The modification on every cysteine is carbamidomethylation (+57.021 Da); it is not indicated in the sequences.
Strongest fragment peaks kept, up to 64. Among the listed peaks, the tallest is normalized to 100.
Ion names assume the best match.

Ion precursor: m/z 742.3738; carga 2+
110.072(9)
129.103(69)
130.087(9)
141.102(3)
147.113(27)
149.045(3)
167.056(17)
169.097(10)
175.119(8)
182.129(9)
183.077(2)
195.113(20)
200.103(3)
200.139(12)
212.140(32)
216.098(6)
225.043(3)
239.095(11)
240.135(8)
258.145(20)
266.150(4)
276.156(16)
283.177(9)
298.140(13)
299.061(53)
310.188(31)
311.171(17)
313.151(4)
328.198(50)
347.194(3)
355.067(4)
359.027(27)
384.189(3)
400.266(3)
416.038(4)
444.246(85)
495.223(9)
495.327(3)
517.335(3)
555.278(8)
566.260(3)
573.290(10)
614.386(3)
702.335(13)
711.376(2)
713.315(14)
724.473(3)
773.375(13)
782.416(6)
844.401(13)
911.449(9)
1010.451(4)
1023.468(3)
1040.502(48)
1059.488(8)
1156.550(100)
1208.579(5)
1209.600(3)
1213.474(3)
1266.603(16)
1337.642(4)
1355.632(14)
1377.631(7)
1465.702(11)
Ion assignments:
ion	m/z
y1 +K	147.113
y2 +E	276.156
y3 +A	347.194
y4 +P	444.246
y5 +E	573.290
y6 +E	702.335
y7 +A	773.375
y8 +A	844.401
y10 +SQ	1059.488
y11 +P	1156.550
y13 +AQ	1355.632
b2 +KA	200.139
b3 +Q	328.198
b7	711.376
b8 +A	782.416
b9 +E	911.449
b10 +E	1040.502
b12 +PA	1208.579
b13 +E	1337.642
y1-H2O	129.103
y1-NH3	130.087
y2-H2O	258.145
y5-H2O	555.278
y12-H2O	1266.603
b2-H2O	182.129
b3-H2O	310.188
b3-NH3	311.171
b10-NH3	1023.468
PA-CO internal	141.102
PA internal	169.097
AQ internal	200.103
SQ internal	216.098
EPA internal	298.140
QPS internal	313.151
AQPS internal	384.189
Interpretation: KAQPSQAAEEPAEK (prob. 0.99)
Modifications: none | Monoisotopic mass: 1482.7314 Da | Intensity explained: 70% | Bonds covered: 12 of 13 | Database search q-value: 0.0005 | Protein match: Proteasome subunit alpha type-1 (Psma1, Q9R1P4) | Protein's organism: Mus musculus | Order not shown by the fragments: S5-Q6

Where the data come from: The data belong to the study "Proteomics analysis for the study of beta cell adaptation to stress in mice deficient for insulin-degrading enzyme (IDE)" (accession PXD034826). Organism: Mus musculus. The sample: strain: NOD; material: pancreatic islets. Enzymatic digestion was performed using trypsin. Analysis was carried out on timsTOF. The peak lists were processed by MaxQuant, which moves fragments of known charge to their 1+ m/z.